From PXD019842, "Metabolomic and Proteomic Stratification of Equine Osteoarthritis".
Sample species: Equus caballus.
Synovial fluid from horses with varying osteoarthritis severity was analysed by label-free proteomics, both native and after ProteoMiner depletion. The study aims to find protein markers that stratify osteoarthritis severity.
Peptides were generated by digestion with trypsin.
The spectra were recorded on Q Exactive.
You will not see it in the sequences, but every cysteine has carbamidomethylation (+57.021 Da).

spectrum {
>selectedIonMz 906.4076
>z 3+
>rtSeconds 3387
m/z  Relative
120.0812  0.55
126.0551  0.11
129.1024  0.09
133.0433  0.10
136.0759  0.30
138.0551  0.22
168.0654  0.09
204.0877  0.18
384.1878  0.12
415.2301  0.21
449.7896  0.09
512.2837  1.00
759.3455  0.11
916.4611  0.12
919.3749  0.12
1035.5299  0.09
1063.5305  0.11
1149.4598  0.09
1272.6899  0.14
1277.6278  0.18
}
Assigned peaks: 415.23 [y_5]; 512.28 [y_6 +P]; 759.35 [y_8 +SC]; 919.37 [y_9 +C]; 1149.46 [y_11 +TE]; 916.46 [b_9]; 1063.53 [b_10 +F]; 1277.63 [b_12 +VD]; 129.10 [y_1-H2O]; 1035.53 [a_10]; 120.08 [imm(F)]; 133.04 [imm(C(cam))]; 136.08 [imm(Y)]
Putative IDs: {"GRVPAGQSYFVDFGSTECSCPPGGGK": 0.90}
Modifications: only the fixed ones
Elemental formula: C116H173N33O39S2
Calculated monoisotopic mass: 2716.2010 Da
Mass error: -0.0 ppm
Bond coverage: 8 of 25
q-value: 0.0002
Species: Equus caballus
Neutral mass: 2716.201 Da
Order not shown by the fragments: G1-Y9, V11-D12, F13-S15, T16-E17, S19-C20, P22-K26